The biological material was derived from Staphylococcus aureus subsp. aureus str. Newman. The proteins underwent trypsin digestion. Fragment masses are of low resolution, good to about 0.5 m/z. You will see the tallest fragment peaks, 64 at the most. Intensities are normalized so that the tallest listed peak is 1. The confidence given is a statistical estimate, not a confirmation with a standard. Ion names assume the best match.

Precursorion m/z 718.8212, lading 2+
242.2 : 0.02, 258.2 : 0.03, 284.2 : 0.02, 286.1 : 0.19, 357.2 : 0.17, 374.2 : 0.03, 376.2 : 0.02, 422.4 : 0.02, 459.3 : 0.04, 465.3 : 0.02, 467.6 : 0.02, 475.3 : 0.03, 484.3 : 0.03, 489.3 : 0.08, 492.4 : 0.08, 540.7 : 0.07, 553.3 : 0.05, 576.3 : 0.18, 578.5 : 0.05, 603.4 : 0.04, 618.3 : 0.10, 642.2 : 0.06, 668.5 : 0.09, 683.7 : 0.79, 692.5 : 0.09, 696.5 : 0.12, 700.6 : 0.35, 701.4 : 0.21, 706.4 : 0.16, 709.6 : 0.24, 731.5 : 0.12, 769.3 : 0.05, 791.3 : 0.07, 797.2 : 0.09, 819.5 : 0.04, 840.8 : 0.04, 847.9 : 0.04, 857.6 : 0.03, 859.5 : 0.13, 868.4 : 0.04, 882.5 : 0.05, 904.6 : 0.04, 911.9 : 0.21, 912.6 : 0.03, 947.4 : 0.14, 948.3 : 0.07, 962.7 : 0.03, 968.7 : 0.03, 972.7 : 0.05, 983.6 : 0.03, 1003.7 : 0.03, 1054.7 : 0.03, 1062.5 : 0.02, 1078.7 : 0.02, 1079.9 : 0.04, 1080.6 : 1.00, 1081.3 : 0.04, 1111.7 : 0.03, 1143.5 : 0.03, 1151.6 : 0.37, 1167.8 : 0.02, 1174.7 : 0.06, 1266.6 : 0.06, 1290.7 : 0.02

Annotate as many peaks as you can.
- y3, 422.4
- y4, 553.3
- y5, 668.5
- y6, 797.2
- y7, 868.4
- y8, 983.6
- y8++, 492.4
- y9, 1080.6
- y9++, 540.7
- y10, 1151.6
- y10++, 576.3
- y11, 1266.6
- b2, 286.1
- b3, 357.2
- b7, 769.3
- b10, 1143.5
- b11, 1290.7
- y9-H2O, 1062.5
- a2, 258.2
- p-H2O++, 709.6

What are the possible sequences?
(cam)-IDAPDAEDMQFK, strong

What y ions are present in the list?
y3, y4, y5, y6, y7, y8, y9, y10 and y11.

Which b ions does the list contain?
b2, b3, b7, b10 and b11.